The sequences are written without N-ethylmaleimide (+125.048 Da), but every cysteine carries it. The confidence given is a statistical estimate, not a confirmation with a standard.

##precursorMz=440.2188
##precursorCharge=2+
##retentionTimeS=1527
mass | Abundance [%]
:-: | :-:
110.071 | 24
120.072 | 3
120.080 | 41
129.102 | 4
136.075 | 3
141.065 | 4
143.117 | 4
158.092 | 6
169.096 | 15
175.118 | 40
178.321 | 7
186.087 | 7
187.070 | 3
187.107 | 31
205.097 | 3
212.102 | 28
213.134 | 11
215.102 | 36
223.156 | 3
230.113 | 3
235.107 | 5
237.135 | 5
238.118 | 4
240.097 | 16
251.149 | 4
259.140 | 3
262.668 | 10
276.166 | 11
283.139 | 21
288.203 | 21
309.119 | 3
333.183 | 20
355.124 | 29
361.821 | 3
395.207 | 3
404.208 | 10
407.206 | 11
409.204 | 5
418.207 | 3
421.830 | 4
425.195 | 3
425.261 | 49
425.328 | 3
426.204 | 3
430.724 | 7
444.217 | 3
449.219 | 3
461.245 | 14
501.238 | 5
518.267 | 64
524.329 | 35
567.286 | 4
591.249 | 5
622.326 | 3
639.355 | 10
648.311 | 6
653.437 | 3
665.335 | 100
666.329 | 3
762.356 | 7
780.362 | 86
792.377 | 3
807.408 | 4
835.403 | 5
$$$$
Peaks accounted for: 175.12 -> y1 +R; 276.17 -> y2 +T; 461.25 -> y4 +QG; 518.27 -> y5 +G; 665.34 -> y6 +F; 780.36 -> y7 +D; 215.10 -> b2 +VD; 158.09 -> y1-NH3; 259.14 -> y2-NH3; 444.22 -> y4-NH3; 501.24 -> y5-NH3; 648.31 -> y6-NH3; 762.36 -> y7-H2O; 187.11 -> a2; 186.09 -> int(GQ); 205.10 -> int(FG); 120.08 -> Imm-F
Peptide candidates:
- VDFGQGTR (confidence 0.99)
Elemental formula: C37H58N12O13
Monoisotopic mass: 878.4246 Da
Precursor mass error: -1.8 ppm
Precursor neutral mass: 878.423 Da

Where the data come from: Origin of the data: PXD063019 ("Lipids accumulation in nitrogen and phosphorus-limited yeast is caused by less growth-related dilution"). Species in the dataset: Yarrowia lipolytica and Rhodotorula toruloides. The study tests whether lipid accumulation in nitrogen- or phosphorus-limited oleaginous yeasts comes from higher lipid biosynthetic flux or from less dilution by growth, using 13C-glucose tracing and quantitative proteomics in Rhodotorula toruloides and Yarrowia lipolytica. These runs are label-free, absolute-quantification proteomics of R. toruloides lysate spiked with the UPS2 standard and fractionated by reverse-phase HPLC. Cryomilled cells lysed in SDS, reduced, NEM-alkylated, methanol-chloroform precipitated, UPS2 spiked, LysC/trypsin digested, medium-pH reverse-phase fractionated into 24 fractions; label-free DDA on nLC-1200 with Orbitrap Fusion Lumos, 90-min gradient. Sample details: strain: IFO0880; material: cells; method: label-free data-dependent acquisition, Orbitrap Fusion Lumos. For digestion, trypsin was used. Note that fragmentation was by HCD.